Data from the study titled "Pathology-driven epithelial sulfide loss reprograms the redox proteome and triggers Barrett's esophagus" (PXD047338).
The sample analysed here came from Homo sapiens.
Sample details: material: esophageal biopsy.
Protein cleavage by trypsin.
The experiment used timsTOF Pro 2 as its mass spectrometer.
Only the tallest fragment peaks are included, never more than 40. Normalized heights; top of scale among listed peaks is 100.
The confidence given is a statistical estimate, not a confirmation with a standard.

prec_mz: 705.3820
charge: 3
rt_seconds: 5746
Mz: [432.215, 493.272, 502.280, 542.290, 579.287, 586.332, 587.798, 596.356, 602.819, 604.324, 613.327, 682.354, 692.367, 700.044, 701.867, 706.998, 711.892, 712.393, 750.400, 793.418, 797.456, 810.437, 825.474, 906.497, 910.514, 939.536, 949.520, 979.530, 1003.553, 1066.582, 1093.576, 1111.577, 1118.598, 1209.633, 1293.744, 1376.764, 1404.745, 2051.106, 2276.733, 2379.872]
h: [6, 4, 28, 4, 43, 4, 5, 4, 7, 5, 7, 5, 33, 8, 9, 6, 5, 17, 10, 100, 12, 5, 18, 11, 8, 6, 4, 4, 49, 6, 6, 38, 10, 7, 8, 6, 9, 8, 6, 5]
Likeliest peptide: AENGKLVINGN(+0.98)PITIFQER
Conf.: leaning
Runners-up: AENGKLVIN(+0.98)GNPITIFQER - doubtful
The peaks do not settle the modification site.
Protein match: Glyceraldehyde-3-phosphate dehydrogenase (GAPDH, P04406)
Location: 62-80
Labelled peaks for the leading candidate: y3 at 432.215; y8-H2O(2+) at 493.272; y8(2+) at 502.280; y4 at 579.287; b6 at 613.327; y5 at 692.367; y12(2+) at 701.867; b14(2+) at 711.892; b7 at 712.393; y6 at 793.418; b8 at 825.474; y7 at 906.497; b9 at 939.536; b10-NH3 at 979.530; y8 at 1003.553; b11-H2O at 1093.576; b11 at 1111.577; y9 at 1118.598; b14-H2O at 1404.745